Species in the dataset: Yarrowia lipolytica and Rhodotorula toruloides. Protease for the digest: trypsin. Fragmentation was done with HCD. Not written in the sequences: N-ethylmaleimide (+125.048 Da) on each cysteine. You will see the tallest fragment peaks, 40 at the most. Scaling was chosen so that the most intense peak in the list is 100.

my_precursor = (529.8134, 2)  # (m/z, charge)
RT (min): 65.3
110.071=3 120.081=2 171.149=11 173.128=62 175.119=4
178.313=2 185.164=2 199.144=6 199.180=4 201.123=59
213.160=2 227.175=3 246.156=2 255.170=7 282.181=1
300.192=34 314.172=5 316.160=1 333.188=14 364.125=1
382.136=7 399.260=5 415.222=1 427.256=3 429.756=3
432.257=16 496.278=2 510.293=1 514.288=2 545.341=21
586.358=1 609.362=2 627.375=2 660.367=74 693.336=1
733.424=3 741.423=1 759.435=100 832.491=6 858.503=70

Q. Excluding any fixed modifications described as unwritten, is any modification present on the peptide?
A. No modifications to list.

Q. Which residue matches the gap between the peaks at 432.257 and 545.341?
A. Spacing 113.084 -> leucine or isoleucine (L/I), residue mass 113.084.

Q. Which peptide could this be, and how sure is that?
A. SLVVDLVSAR
Confidence: 0.99
Alternative assignments: none close

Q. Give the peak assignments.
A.
m/z 171.15: VV-CO internal
m/z 173.13: a2
m/z 175.12: y1
m/z 185.16: LV-CO internal
m/z 199.14: VV internal
m/z 201.12: b2
m/z 213.16: LV internal
m/z 246.16: y2
m/z 282.18: b3-H2O
m/z 300.19: b3
m/z 314.17: VVD internal
m/z 316.16: y3-NH3
m/z 333.19: y3
m/z 399.26: b4
m/z 427.26: LVVD internal
m/z 429.76: y8²⁺
m/z 432.26: y4
m/z 496.28: b5-H2O
m/z 514.29: b5
m/z 545.34: y5
m/z 609.36: b6-H2O
m/z 627.38: b6
m/z 660.37: y6
m/z 741.42: y7-H2O
m/z 759.44: y7
m/z 858.50: y8

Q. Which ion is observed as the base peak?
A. The peak at m/z 759.435 belongs to y7, i.e. the last 7 residues (VDLVSAR), charge 1+.

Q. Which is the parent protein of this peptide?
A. tRNA nucleotidyltransferase (AAT19DRAFT_8546, A0A2T0AHJ2, Rhodotorula toruloides), residues 542 to 551; number of other genes with the same peptide: 2.

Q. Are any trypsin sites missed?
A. No missed cleavages.

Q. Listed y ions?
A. y1, y2, y3, y4, y5, y6, y7 and y8.